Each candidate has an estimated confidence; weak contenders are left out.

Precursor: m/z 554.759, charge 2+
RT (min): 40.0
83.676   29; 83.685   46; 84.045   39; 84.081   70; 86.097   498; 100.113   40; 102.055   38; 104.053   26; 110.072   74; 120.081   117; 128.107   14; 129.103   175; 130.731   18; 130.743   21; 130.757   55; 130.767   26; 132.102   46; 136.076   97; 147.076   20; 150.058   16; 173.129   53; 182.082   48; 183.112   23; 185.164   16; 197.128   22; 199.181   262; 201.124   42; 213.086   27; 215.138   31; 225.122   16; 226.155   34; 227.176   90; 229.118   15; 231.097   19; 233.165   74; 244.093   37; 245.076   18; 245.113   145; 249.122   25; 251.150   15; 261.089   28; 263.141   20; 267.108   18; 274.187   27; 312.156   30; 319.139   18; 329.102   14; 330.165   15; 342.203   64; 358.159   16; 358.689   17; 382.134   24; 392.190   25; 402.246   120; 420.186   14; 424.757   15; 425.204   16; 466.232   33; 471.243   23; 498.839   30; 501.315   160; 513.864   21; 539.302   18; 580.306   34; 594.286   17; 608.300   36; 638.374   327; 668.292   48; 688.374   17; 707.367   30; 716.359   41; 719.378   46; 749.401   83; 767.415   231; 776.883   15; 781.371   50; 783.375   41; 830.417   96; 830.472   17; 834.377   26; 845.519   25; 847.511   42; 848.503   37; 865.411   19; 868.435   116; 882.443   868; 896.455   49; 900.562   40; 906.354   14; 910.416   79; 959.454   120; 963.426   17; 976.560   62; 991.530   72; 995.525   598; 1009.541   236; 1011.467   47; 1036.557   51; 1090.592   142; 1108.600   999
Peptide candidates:
* [Gln->pyro-Glu]-QEPKIHNEM, probability 0.90
Calculated mass: 1107.5019 Da | Share of listed intensity explained: 15% | Bonds covered: 5 of 8 | Taxon: Homo sapiens
Fragment ions: 86.097 (imm(L/I)), 959.454 (b8), 868.435 (y7), 830.417 (b7), 110.072 (imm(H)), 84.081 (imm(K-NH3)), 84.045 (a1), 102.055 (imm(E)), 466.232 (b4), 261.089 (y2-H2O), 213.086 (a2), 104.053 (imm(M)), 358.689 (b6^2+), 150.058 (y1)
Probable co-eluting peptide: ILDEHVQRV, 2+, precursor 554.81. Ions: 227.176 (b2), 274.187 (y2), 342.203 (b3), 402.246 (y3), 471.243 (b4), 501.315 (y4), 608.300 (b5), 638.374 (y5), 707.367 (b6), 767.415 (y6), 882.443 (y7), 991.530 (b8), 995.525 (y8)

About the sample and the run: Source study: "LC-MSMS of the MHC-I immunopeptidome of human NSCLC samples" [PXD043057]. The sample was prepared from Homo sapiens. Proteolytic digestion was not part of the sample preparation. Note that the instrument was orbitrap.